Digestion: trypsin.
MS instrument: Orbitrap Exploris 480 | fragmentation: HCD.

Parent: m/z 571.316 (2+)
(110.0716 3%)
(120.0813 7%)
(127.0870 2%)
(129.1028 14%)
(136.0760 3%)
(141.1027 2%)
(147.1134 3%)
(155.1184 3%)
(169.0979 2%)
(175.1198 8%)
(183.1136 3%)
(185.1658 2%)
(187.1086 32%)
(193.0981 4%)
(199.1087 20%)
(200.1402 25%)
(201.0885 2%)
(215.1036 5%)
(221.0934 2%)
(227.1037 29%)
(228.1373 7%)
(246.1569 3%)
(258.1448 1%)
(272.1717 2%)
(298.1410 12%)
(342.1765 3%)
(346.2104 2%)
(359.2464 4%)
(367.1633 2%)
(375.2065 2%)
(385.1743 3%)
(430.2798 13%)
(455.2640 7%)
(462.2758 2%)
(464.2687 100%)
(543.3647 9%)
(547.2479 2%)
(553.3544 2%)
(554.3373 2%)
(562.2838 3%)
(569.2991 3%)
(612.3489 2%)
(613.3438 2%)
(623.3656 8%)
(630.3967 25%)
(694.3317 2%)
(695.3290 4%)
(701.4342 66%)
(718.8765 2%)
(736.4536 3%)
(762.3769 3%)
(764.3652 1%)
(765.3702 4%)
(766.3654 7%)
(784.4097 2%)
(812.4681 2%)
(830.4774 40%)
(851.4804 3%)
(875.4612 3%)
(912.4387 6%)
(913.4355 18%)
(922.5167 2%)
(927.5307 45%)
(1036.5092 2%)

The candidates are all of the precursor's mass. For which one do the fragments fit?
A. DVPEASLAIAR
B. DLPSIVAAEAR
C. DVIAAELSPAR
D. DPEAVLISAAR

DVPEASLAIAR (A). Matched b and y ions stand at 11 for A, 2 for B, 5 for C and 3 for D.

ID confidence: confident, 99%
Peak annotations: 175.1198 -> y1, 187.1086 -> a2, 199.1087 -> internal PE-CO, 201.0885 -> internal EA, 215.1036 -> b2, 227.1037 -> internal PE, 246.1569 -> y2, 298.1410 -> internal PEA, 359.2464 -> y3, 385.1743 -> internal PEAS, 430.2798 -> y4, 455.2640 -> y9-H2O^2, 464.2687 -> y9^2, 543.3647 -> y5, 569.2991 -> internal PEASLA, 630.3967 -> y6, 701.4342 -> y7, 812.4681 -> y8-H2O, 830.4774 -> y8, 927.5307 -> y9
Further peaks fit a co-eluting peptide: NIFAMSEAQK, charge 2, m/z 569.79; its peaks: 147.1134 -> y1, 228.1373 -> b2, 346.2104 -> y3, 375.2065 -> b3, 562.2838 -> y5, 764.3652 -> y7